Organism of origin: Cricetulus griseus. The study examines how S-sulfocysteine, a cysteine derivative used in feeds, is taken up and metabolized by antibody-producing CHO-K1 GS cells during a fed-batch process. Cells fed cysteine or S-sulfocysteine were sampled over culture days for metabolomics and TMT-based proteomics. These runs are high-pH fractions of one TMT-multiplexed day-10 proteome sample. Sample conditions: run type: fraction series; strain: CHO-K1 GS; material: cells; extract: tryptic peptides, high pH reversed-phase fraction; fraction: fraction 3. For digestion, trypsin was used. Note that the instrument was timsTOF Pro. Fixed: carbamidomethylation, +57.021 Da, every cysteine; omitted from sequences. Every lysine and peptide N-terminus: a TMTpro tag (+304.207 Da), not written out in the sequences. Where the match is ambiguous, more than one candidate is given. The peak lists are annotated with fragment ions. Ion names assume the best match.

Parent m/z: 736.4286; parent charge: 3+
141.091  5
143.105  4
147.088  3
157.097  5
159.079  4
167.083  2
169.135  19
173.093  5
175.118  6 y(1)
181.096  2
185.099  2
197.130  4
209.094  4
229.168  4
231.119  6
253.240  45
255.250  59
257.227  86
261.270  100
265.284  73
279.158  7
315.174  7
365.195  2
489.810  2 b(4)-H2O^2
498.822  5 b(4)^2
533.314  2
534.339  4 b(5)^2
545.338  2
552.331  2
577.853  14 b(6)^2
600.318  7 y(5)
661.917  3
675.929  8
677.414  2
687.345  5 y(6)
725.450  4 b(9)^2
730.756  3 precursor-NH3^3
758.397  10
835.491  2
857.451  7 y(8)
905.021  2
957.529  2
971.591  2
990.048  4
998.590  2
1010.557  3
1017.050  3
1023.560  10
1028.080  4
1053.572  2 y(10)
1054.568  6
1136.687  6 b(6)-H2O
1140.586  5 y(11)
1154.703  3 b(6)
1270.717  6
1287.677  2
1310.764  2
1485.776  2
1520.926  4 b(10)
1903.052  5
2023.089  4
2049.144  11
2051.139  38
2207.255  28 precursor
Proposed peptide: KTSAASPVVASAEQPR (85%)
Formula: C83[13C]14H165N23[15N]4O30 | Theoretical neutral mass: 2206.2567 Da | Precursor mass error: +3.3 ppm | Matched intensity: 15% | Measured neutral mass: 2206.264 Da